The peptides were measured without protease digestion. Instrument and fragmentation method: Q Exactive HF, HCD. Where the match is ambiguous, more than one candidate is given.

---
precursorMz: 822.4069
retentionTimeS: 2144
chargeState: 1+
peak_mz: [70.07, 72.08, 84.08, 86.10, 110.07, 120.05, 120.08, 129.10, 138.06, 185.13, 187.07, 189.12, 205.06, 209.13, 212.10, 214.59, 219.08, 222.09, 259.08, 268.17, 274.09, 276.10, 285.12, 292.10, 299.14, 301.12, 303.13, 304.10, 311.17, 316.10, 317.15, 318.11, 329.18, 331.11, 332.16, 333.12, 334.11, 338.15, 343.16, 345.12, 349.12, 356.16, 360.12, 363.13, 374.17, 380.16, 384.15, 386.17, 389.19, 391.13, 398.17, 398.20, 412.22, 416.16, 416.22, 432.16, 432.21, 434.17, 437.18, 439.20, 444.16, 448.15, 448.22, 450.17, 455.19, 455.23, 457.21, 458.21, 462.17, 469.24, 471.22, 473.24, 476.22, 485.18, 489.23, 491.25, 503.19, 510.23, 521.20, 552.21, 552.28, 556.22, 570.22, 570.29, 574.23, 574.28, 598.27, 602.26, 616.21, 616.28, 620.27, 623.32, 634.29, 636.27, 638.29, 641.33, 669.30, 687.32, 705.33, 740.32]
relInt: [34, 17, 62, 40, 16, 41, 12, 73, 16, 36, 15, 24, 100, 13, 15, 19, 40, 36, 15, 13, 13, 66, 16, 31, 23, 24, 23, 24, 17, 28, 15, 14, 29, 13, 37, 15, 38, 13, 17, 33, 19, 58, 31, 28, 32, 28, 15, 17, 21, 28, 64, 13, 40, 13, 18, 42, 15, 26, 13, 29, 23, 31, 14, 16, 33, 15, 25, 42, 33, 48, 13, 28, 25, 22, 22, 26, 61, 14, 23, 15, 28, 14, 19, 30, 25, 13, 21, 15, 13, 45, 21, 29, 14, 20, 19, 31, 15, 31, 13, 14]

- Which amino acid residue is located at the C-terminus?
  V, valine.

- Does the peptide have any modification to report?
  Yes, modified as follows: oxidation on M3.

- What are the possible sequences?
  IAM(ox)GSGTAV (prob. 0.99)

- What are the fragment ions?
  y2+ (189.12); y6+ (491.25); y7+ (638.29); b2+ (185.13); b3+ (332.16); b4+ (389.19); b5+ (476.22); b7+ (634.29); b8+ (705.33); y4-H2O+ (329.18); y5-H2O+ (416.22); y6-H2O+ (473.24); y7-CH4SO+ (574.28); y7-H2O+ (620.27); b3-CH4SO+ (268.17); b5-CH4SO+ (412.22); b5-H2O+ (458.21); b6-CH4SO+ (469.24); b7-CH4SO+ (570.29); b7-H2O+ (616.28); b8-CH4SO+ (641.33); b8-H2O+ (687.32); a5+ (448.22); Imm-V (72.08); Imm-L/I (86.10)
Probable co-eluting peptide: GEM(ox)GAGDGL, charge 1, m/z 822.33; its peaks: b2+ (187.07); b3+ (334.11); b4+ (391.13); y5+ (432.21); b5+ (462.17); y6+ (489.23); y7+ (636.27)